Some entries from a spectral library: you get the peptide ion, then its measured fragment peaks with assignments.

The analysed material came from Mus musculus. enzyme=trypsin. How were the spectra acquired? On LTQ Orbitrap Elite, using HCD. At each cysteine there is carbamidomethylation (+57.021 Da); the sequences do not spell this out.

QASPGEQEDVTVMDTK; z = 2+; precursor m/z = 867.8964
  m/z 129.0547 intensité 9
  m/z 129.1022 intensité 100 = y1-H2O
  m/z 130.0863 intensité 13 = y1-NH3
  m/z 131.0702 intensité 20
  m/z 147.1126 intensité 23 = y1
  m/z 149.0807 intensité 17
  m/z 155.0813 intensité 16
  m/z 160.0424 intensité 9
  m/z 169.0971 intensité 14
  m/z 172.1077 intensité 11 = a2
  m/z 173.1283 intensité 10
  m/z 176.0197 intensité 18
  m/z 178.0530 intensité 57
  m/z 182.0920 intensité 8 = b2-H2O
  m/z 183.0764 intensité 14 = b2-NH3
  m/z 187.1438 intensité 51
  m/z 200.1027 intensité 32 = b2
  m/z 205.1070 intensité 9
  m/z 210.0250 intensité 36
  m/z 212.0405 intensité 25
  m/z 215.1386 intensité 13
  m/z 223.1176 intensité 10
  m/z 230.1497 intensité 9 = y2-H2O
  m/z 248.0408 intensité 10
  m/z 248.1602 intensité 41 = y2
  m/z 251.0515 intensité 10
  m/z 253.0672 intensité 15
  m/z 260.0410 intensité 11
  m/z 269.1239 intensité 15 = b3-H2O
  m/z 270.1071 intensité 11 = b3-NH3
  m/z 284.1235 intensité 22 = internal PGE
  m/z 287.1348 intensité 20 = b3
  m/z 363.1867 intensité 17 = y3
  m/z 412.1818 intensité 12 = internal PGEQ
  m/z 494.2270 intensité 27 = y4
  m/z 516.2698 intensité 17
  m/z 567.2988 intensité 29
  m/z 593.2979 intensité 14 = y5
  m/z 656.2462 intensité 9
  m/z 675.6872 intensité 26
  m/z 676.0209 intensité 28
  m/z 676.3534 intensité 17
  m/z 682.3501 intensité 26
  m/z 683.3718 intensité 10
  m/z 694.3380 intensité 19 = y6
  m/z 724.8311 intensité 44 = y13++
  m/z 747.0636 intensité 30
  m/z 747.3987 intensité 39
  m/z 747.7324 intensité 22
  m/z 768.3456 intensité 11 = y14++
  m/z 778.4059 intensité 13
  m/z 793.4142 intensité 11 = y7
  m/z 794.4351 intensité 14
  m/z 858.8976 intensité 22 = prec-H2O++
  m/z 908.4384 intensité 12 = y8
  m/z 948.9786 intensité 28
  m/z 994.5193 intensité 12
  m/z 1013.0284 intensité 15
  m/z 1037.4785 intensité 14 = y9
  m/z 1109.5465 intensité 17
  m/z 1165.5393 intensité 11 = y10
  m/z 1208.6157 intensité 9
  m/z 1363.6772 intensité 18
  m/z 1448.6575 intensité 20 = y13
Chance of being right: 99%

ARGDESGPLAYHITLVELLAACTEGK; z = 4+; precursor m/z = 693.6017
  m/z 129.0985 intensité 8
  m/z 136.0717 intensité 5
  m/z 147.1088 intensité 4
  m/z 157.1293 intensité 6
  m/z 159.0722 intensité 7
  m/z 185.1240 intensité 7
  m/z 199.1757 intensité 9
  m/z 201.0822 intensité 9
  m/z 204.1295 intensité 15
  m/z 210.0205 intensité 5
  m/z 215.1341 intensité 5
  m/z 227.1702 intensité 10
  m/z 229.1170 intensité 5 = internal VE
  m/z 232.0738 intensité 5 = internal AC
  m/z 258.1074 intensité 6
  m/z 288.1175 intensité 14
  m/z 303.1098 intensité 4 = internal AAC
  m/z 313.1450 intensité 4
  m/z 315.1651 intensité 10 = y3-H2O
  m/z 333.1779 intensité 9 = y3
  m/z 341.1434 intensité 5
  m/z 359.1544 intensité 25
  m/z 400.1906 intensité 5 = b4
  m/z 434.2220 intensité 20 = y4
  m/z 444.2451 intensité 8
  m/z 446.2713 intensité 6
  m/z 472.2374 intensité 10
  m/z 559.3535 intensité 6
  m/z 594.2521 intensité 34 = y5
  m/z 613.7975 intensité 7
  m/z 627.7941 intensité 37 = b12++
  m/z 630.3901 intensité 6
  m/z 665.2890 intensité 61 = y6
  m/z 670.3378 intensité 6
  m/z 673.2869 intensité 6 = b7
  m/z 684.3344 intensité 32 = b13++
  m/z 701.4272 intensité 13
  m/z 712.8517 intensité 7
  m/z 713.3531 intensité 7
  m/z 725.8539 intensité 41 = b14-H2O++
  m/z 734.8593 intensité 49 = b14++
  m/z 736.3257 intensité 96 = y7
  m/z 769.3909 intensité 5
  m/z 777.3993 intensité 8
  m/z 782.3964 intensité 41 = b15-H2O++
  m/z 791.4012 intensité 45 = b15++
  m/z 816.4530 intensité 29
  m/z 826.9356 intensité 4
  m/z 827.4440 intensité 7
  m/z 840.9344 intensité 36 = b16++
  m/z 841.4364 intensité 45 = b16++ M+1
  m/z 849.4100 intensité 28 = y8
  m/z 883.4261 intensité 6 = b9
  m/z 891.4632 intensité 6
  m/z 905.4566 intensité 100 = b17++
  m/z 915.5216 intensité 42
  m/z 954.4602 intensité 10 = b10
  m/z 961.9983 intensité 20 = b18++
  m/z 962.4976 intensité 32 = y9
  m/z 1028.6025 intensité 12
  m/z 1049.4664 intensité 9
  m/z 1099.6449 intensité 7
  m/z 1117.5233 intensité 19 = b11
  m/z 1254.5876 intensité 4 = b12
Chance of being right: 99%

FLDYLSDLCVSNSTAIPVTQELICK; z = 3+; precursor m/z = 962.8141
  m/z 120.0806 intensité 20 = imm. F
  m/z 129.1020 intensité 4 = y1-H2O
  m/z 133.0427 intensité 5 = imm. C(cam)
  m/z 136.0753 intensité 6 = imm. Y
  m/z 147.1123 intensité 4 = y1
  m/z 169.1330 intensité 19 = internal PV-CO
  m/z 171.0758 intensité 3
  m/z 178.0525 intensité 3
  m/z 197.1279 intensité 12 = internal PV
  m/z 202.0816 intensité 8 = internal SN
  m/z 210.0246 intensité 3
  m/z 230.1127 intensité 4 = internal TQ
  m/z 232.1106 intensité 3
  m/z 233.1640 intensité 27 = a2
  m/z 242.1129 intensité 4
  m/z 251.1017 intensité 4 = internal DY-CO
  m/z 260.1023 intensité 3
  m/z 261.1588 intensité 17 = b2
  m/z 267.1079 intensité 4
  m/z 274.1212 intensité 4 = internal LC
  m/z 277.1539 intensité 3 = internal YL
  m/z 279.0963 intensité 6 = internal DY
  m/z 298.1754 intensité 6 = internal PVT
  m/z 307.1422 intensité 23 = y2
  m/z 337.1115 intensité 3
  m/z 354.1378 intensité 6
  m/z 359.1544 intensité 6 = internal TQE
  m/z 371.1934 intensité 3 = internal QEL
  m/z 376.1853 intensité 31 = b3
  m/z 392.1800 intensité 13 = internal LDY
  m/z 420.2263 intensité 10 = y3
  m/z 426.2337 intensité 6 = internal PVTQ
  m/z 443.1837 intensité 5
  m/z 461.1904 intensité 4
  m/z 472.2389 intensité 7 = internal TQEL
  m/z 505.2640 intensité 3 = internal LDYL
  m/z 511.2531 intensité 11 = a4
  m/z 533.3112 intensité 10 = y4
  m/z 535.2882 intensité 5 = y9-H2O++
  m/z 539.2479 intensité 16 = b4
  m/z 544.2929 intensité 28 = y9++
  m/z 555.2753 intensité 17 = internal PVTQE
  m/z 575.2458 intensité 5
  m/z 585.3235 intensité 4
  m/z 624.3369 intensité 7 = a5
  m/z 640.3650 intensité 4
  m/z 650.3508 intensité 4
  m/z 652.3318 intensité 14 = b5
  m/z 662.3613 intensité 6
  m/z 668.3591 intensité 26 = internal PVTQEL
  m/z 707.3240 intensité 4
  m/z 739.3649 intensité 4 = b6
  m/z 781.4457 intensité 13
  m/z 790.4097 intensité 5 = y6
  m/z 854.3884 intensité 7 = b7
  m/z 891.4568 intensité 23 = y7
  m/z 941.4731 intensité 3
  m/z 967.4706 intensité 8 = b8
  m/z 990.5254 intensité 6 = y8
  m/z 1087.5773 intensité 100 = y9
  m/z 1127.5042 intensité 5 = b9
  m/z 1200.6635 intensité 9 = y10
  m/z 1226.5710 intensité 5 = b10
  m/z 1271.6985 intensité 5 = y11
Chance of being right: 99%